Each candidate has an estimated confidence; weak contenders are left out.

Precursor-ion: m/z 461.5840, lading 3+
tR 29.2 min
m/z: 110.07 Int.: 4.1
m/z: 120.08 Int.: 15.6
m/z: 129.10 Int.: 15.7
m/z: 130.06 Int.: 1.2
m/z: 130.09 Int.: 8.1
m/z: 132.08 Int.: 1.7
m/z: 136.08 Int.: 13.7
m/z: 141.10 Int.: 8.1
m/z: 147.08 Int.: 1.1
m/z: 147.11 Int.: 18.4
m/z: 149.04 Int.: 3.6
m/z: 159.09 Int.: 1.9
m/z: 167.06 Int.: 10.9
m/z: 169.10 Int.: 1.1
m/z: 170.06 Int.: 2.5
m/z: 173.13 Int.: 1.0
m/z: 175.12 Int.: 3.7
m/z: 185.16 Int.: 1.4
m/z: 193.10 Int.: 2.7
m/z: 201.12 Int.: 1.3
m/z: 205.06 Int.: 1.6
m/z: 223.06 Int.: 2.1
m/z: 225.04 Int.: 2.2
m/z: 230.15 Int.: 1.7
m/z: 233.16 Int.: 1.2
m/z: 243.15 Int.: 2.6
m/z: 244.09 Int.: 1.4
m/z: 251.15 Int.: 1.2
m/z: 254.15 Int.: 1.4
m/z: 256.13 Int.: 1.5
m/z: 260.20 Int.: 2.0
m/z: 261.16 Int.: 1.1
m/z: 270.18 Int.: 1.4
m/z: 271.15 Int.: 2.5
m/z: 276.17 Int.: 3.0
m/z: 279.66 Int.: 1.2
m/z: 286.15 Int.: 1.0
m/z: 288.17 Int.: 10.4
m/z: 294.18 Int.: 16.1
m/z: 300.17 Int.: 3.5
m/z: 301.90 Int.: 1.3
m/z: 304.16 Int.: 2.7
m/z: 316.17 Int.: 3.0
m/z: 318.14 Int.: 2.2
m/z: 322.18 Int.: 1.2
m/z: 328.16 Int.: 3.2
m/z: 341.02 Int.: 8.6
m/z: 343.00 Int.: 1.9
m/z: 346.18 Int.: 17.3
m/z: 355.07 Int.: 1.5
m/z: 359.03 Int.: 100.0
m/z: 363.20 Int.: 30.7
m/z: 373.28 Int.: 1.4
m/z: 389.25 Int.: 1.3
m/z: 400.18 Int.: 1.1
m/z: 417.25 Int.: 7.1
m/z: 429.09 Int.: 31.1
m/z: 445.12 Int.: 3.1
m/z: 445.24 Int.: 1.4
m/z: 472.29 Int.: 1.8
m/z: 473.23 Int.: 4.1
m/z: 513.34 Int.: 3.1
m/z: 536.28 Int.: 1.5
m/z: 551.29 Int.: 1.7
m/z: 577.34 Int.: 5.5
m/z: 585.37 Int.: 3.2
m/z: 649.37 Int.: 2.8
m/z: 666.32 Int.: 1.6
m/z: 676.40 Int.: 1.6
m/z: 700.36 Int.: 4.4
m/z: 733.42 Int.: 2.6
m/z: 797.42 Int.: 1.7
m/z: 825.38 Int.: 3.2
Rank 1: TKQDLGYGM(+15.99)LLK (fairly high)
Precursor error: +1.9 ppm; Intensity explained: 19%; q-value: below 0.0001; Observed mass: 1381.730 Da; Residues the ladder does not order: T1-K2, Q3-D4, G8-M9
Fragment assignments:
129.10  y1-H2O
130.09  y1-NH3
136.08  immonium Y
147.11  y1
230.15  b2
260.20  y2
322.18  b6²⁺
373.28  y3
473.23  b4
513.34  y5-CH4SO
577.34  y5
676.40  y6-CH4SO
733.42  y7-CH4SO
797.42  y7

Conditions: Enzyme: trypsin. Note that the data were acquired on Q Exactive with HCD fragmentation.